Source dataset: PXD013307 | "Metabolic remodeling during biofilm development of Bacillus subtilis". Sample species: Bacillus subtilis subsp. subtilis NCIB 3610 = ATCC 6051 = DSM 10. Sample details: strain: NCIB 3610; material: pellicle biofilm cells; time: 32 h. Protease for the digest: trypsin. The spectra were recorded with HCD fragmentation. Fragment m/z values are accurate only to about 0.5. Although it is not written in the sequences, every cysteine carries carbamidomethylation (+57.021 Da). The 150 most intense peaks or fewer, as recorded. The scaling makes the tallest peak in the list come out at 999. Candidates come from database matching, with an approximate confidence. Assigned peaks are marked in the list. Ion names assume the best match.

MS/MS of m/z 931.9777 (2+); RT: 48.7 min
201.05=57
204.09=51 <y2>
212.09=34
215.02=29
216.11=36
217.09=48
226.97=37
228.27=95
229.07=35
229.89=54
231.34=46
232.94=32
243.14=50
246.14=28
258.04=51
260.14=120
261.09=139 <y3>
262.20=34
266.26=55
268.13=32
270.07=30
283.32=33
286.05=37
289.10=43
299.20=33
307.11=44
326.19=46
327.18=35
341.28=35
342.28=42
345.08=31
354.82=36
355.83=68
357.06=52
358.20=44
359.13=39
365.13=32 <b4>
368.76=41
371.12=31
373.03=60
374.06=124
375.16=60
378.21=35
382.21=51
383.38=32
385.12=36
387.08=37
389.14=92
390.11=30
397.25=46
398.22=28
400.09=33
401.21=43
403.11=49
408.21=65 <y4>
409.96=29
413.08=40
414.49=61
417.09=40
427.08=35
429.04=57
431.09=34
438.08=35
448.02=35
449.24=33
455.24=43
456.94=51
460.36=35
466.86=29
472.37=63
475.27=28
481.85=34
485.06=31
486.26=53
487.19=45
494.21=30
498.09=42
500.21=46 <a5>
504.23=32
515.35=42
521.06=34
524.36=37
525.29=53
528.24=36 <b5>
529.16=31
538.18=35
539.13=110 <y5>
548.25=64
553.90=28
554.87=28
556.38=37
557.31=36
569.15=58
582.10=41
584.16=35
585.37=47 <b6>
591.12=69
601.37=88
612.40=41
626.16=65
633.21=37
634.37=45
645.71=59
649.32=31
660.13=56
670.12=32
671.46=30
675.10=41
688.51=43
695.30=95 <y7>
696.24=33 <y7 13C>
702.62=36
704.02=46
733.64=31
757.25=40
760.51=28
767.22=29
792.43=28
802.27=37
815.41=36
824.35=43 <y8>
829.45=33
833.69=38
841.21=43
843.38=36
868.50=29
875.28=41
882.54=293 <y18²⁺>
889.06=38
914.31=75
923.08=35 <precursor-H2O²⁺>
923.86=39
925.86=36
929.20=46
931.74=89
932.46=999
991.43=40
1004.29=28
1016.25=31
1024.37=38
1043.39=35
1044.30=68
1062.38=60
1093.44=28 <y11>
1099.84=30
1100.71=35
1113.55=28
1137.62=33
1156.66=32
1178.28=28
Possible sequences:
1. VPPAYGGQAVVEGVMFGGK, 0.99
Modifications: none
Formula: C85H131N21O24S
Monoisotopic mass: 1861.9397 Da
Cleavages seen: 11 of 18
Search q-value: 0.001
Protein match: Uncharacterized protein YqhQ (yqhQ, P54515)
Location: 6-24
Taxon: Bacillus subtilis
Measured neutral mass: 1861.941 Da
Residues the ladder does not order: P2-A4, G7-Q8, A9-V11, G13-V14, G18-K19